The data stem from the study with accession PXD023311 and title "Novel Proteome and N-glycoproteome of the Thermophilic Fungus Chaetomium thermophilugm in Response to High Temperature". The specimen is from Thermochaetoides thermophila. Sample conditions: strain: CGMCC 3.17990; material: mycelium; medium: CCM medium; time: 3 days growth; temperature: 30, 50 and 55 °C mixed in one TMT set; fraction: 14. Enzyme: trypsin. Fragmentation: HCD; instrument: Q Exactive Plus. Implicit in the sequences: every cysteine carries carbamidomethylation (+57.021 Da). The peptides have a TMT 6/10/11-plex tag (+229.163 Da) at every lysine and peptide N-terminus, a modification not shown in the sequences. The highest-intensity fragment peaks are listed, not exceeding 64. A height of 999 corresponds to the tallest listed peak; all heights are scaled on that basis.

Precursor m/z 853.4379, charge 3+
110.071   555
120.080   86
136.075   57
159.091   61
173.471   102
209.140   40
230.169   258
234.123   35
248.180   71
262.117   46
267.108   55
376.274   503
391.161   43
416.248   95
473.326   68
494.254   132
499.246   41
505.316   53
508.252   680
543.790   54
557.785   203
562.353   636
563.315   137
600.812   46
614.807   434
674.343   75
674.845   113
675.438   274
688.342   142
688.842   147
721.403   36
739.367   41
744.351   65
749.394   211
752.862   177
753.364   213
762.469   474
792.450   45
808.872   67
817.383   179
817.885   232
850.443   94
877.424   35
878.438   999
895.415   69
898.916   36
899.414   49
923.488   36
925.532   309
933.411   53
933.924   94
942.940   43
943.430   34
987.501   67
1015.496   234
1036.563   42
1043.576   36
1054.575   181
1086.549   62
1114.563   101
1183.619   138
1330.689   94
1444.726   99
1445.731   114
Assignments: 376.274 = y1 +K, 562.353 = y2 +W, 675.438 = y3 +L, 762.469 = y4 +S, 925.532 = y5 +Y, 1054.575 = y6 +E, 1183.619 = y7 +E, 1330.689 = y8 +F, 1444.726 = y9 +N, 416.248 = b1 +W, 563.315 = b2 +F, 749.394 = b3 +W, 878.438 = b4 +E, 1015.496 = b5 +H, 508.252 = b5^2, 1114.563 = b6 +V, 557.785 = b6^2, 614.807 = b7^2 +N, 688.342 = b8^2 +F, 752.862 = b9^2 +E, 817.383 = b10^2 +E, 898.916 = b11^2 +Y, 1036.563 = y6-H2O, 499.246 = b5-H2O^2, 744.351 = b9-NH3^2, 808.872 = b10-NH3^2, 933.924 = b12-NH3^2, 721.403 = a3, 850.443 = a4, 987.501 = a5, 234.123 = internal NF-CO, 262.117 = internal NF, 267.108 = internal EH, 391.161 = internal NFE, 110.071 = immonium H, 120.080 = immonium F, 136.075 = immonium Y, 159.091 = immonium W, 230.169 = intact tag, 688.842 = b8^2 iso1, 753.364 = b9^2 iso1, 817.885 = b10^2 iso1, 899.414 = b11^2 iso1, 1445.731 = y9 iso1
Candidate: WFWEHVNFEEYSLWK, very likely
Chemical formula: C121[13C]8H170N24[15N]2O29 | Monoisotopic mass: 2557.2836 Da | Matched intensity: 88% | Bond coverage: 14 of 14 | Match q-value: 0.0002 | From protein: Elongation factor 1-gamma-like protein (CTHT_0067860, G0SGX0)